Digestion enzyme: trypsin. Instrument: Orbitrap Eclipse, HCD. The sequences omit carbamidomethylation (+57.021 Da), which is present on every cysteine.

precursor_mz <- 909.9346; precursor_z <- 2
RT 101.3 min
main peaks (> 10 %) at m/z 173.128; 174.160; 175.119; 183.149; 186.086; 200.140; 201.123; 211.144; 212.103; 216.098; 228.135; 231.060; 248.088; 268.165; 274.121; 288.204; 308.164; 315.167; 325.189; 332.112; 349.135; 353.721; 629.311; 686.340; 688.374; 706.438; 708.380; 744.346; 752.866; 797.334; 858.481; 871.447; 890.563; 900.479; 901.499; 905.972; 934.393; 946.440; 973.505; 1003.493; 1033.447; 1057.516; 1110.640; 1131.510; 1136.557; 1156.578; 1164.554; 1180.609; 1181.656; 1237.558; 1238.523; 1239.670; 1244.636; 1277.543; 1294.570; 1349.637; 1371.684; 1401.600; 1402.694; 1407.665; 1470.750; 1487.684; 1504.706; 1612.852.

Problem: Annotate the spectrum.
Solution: 248.088 (y2), 349.135 (y3), 797.334 (y7), 934.393 (y8), 1033.447 (y9), 1237.558 (y11), 1294.570 (y12), 1407.665 (y13), 1504.706 (y14), 752.866 (y14²⁺), 201.123 (b2), 315.167 (b3), 1371.684 (b13), 686.340 (b13²⁺), 1470.750 (b14), 231.060 (y2-NH3), 332.112 (y3-NH3), 1277.543 (y12-NH3), 1487.684 (y14-NH3), 744.346 (y14-NH3²⁺), 173.128 (a2), 183.149 (int. PL-CO), 200.140 (int. IN-CO), 211.144 (int. PL), 212.103 (int. NP), 216.098 (int. TN), 228.135 (int. IN), 268.165 (int. PLG), 325.189 (int. INP)

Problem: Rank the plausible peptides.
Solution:
* SINPLGGFVHYGEVTND (almost certain, 99%)